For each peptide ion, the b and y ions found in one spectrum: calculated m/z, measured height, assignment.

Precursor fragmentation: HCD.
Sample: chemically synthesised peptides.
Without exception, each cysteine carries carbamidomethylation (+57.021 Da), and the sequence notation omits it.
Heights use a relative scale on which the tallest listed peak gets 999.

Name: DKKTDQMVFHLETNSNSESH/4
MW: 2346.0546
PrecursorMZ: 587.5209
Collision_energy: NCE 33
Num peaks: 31
156.077 999 y(1)
230.095 12 y(4) 2+
243.109 203 y(2)
244.129 51 b(2)
294.653 41 b(5) 2+
330.633 17 y(6) 2+
372.151 34 y(3)
372.224 24 b(3)
410.869 28 b(10) 3+
424.203 20 b(7) 2+
448.564 10 b(11) 3+
459.183 182 y(4)
473.737 16 b(8) 2+
491.578 42 b(12) 3+
525.261 31 b(13) 3+
547.271 38 b(9) 2+
573.226 87 y(5)
615.800 118 b(10) 2+
627.771 24 y(11) 2+
660.258 58 y(6)
672.342 46 b(11) 2+
701.305 20 y(12) 2+
716.357 30 b(6)
736.864 58 b(12) 2+
774.301 20 y(7)
787.388 44 b(13) 2+
816.360 19 y(14) 2+
844.409 53 b(14) 2+
875.349 24 y(8)
887.925 19 b(15) 2+
1093.535 18 b(9)

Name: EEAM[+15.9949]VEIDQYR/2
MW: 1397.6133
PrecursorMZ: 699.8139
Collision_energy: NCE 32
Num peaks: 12
175.119 115 y(1)
259.092 164 b(2)
330.130 140 b(3)
338.182 105 y(2)
466.241 363 y(3)
477.165 66 b(4)
581.268 368 y(4)
694.352 563 y(5)
823.394 999 y(6)
922.463 783 y(7)
1069.498 137 y(8)
1140.535 89 y(9)

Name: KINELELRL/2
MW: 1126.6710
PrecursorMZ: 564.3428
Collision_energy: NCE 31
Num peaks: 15
132.102 5 y(1)
242.186 68 b(2)
288.203 47 y(2)
356.229 18 b(3)
401.287 167 y(3)
485.272 27 b(4)
498.795 52 b(8) 2+
530.330 120 y(4)
598.356 19 b(5)
643.414 178 y(5)
727.398 40 b(6)
772.456 141 y(6)
840.483 11 b(7)
886.499 999 y(7)
999.583 410 y(8)

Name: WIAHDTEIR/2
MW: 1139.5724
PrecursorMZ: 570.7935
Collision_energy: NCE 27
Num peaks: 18
175.119 54 y(1)
288.203 327 y(2)
300.171 281 b(2)
371.208 76 b(3)
385.693 234 y(6) 2+
417.246 12 y(3)
421.212 823 y(7) 2+
477.754 236 y(8) 2+
508.267 52 b(4)
518.293 112 y(4)
623.294 35 b(5)
633.320 234 y(5)
724.341 11 b(6)
770.379 305 y(6)
841.416 999 y(7)
853.384 107 b(7)
954.500 67 y(8)
966.468 22 b(8)

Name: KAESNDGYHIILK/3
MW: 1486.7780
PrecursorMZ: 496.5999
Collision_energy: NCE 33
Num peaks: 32
147.113 686 y(1)
187.144 43 y(3) 2+
200.139 85 b(2)
260.197 314 y(2)
312.216 279 y(5) 2+
323.146 52 b(6) 2+
329.182 69 b(3)
373.281 215 y(3)
393.747 53 y(6) 2+
416.214 51 b(4)
422.258 331 y(7) 2+
479.771 42 y(8) 2+
486.365 247 y(4)
501.717 999 b(9) 2+
530.257 55 b(5)
536.793 53 y(9) 2+
558.259 578 b(10) 2+
580.309 253 y(10) 2+
614.801 250 b(11) 2+
623.424 238 y(5)
644.830 140 y(11) 2+
645.284 128 b(6)
671.344 107 b(12) 2+
680.349 308 y(12) 2+
702.305 95 b(7)
786.487 43 y(6)
843.509 92 y(7)
865.369 186 b(8)
958.536 57 y(8)
1002.428 66 b(9)
1072.579 46 y(9)
1159.611 60 y(10)

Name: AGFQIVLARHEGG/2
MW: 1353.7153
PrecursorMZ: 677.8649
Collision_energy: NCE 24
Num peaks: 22
262.103 45 y(3)
276.134 270 b(3)
399.162 150 y(4)
404.193 508 b(4)
476.272 36 y(9) 2+
517.277 348 b(5)
540.301 302 y(10) 2+
555.263 285 y(5)
611.838 756 b(11) 2+
613.836 288 y(11) 2+
616.345 264 b(6)
626.300 470 y(6)
640.349 185 b(12) 2+
642.346 151 y(12) 2+
729.429 101 b(7)
739.385 704 y(7)
800.466 53 b(8)
838.453 999 y(8)
951.537 476 y(9)
956.568 120 b(9)
1079.596 67 y(10)
1093.626 94 b(10)

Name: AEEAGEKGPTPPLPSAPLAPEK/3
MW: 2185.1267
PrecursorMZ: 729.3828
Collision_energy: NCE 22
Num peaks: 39
147.113 13 y(1)
201.087 152 b(2)
327.695 16 y(6) 2+
330.130 73 b(3)
373.208 57 y(3)
401.167 59 b(4)
444.245 13 y(4)
455.256 768 y(9) 2+
458.188 14 b(5)
485.727 20 b(10) 2+
534.254 93 b(11) 2+
560.324 16 y(11) 2+
582.780 204 b(12) 2+
587.231 41 b(6)
608.850 999 y(12) 2+
639.322 353 b(13) 2+
654.382 115 y(6)
659.374 7 y(13) 2+
687.849 30 b(14) 2+
715.326 11 b(7)
725.419 20 y(7)
731.365 21 b(15) 2+
736.411 17 y(15) 2+
766.883 36 b(16) 2+
772.347 9 b(8)
800.459 32 y(16) 2+
812.451 45 y(8)
864.980 30 y(17) 2+
871.952 14 b(18) 2+
893.491 187 y(18) 2+
907.470 18 b(19) 2+
909.504 622 y(9)
929.009 128 y(19) 2+
970.448 341 b(10)
993.531 157 y(20) 2+
1022.588 30 y(10)
1119.641 115 y(11)
1216.694 20 y(12)
1277.637 201 b(13)